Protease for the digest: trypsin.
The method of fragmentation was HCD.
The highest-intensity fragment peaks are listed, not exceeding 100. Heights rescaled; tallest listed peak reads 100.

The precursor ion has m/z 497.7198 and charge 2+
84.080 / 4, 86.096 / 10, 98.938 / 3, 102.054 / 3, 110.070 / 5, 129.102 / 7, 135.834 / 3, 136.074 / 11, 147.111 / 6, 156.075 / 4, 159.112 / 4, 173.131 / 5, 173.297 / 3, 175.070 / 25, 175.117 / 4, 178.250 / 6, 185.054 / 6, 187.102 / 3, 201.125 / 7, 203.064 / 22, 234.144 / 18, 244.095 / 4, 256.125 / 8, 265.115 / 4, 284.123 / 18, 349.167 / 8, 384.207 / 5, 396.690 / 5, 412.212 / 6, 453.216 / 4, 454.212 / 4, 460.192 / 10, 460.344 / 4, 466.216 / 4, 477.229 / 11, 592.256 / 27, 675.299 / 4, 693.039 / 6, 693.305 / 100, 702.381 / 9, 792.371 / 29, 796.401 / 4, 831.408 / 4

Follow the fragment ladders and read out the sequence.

The uncharged mass of the precursor at m/z 497.7198 (2+) is 993.425 Da.

The y ladder begins at 19.018 (water plus a proton) and is read from the C-terminus:
y1 147.111: +128.093 = K
y2 234.144: +87.033 = S
y3 349.167: +115.023 = D
y4 477.229: +128.062 = Q
y5 592.256: +115.027 = D
y6 693.305: +101.049 = T
y7 792.371: +99.066 = V
MH+ minus the last y ion: 202.06 = a gap that may be A + M, or C + V, or D + S (this step gives no order)

Reading, N- to C-terminus: {202.06}VTDQDSK (unresolved stretches are given as masses).

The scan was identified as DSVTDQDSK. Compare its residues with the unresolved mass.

202.06 = DS (calculated 202.059)
Calculated mass 993.425 Da; observed 993.425 Da.

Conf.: 0.99
Assigned peaks: 84.08 (Imm-K-NH3), 129.10 (y1-H2O), 147.11 (y1), 175.07 (a2), 185.05 (b2-H2O), 201.13 (internal VT), 203.06 (b2), 234.14 (y2), 284.12 (b3-H2O), 349.17 (y3), 396.69 (y7 2+), 477.23 (y4), 592.26 (y5), 675.30 (y6-H2O), 693.31 (y6), 792.37 (y7)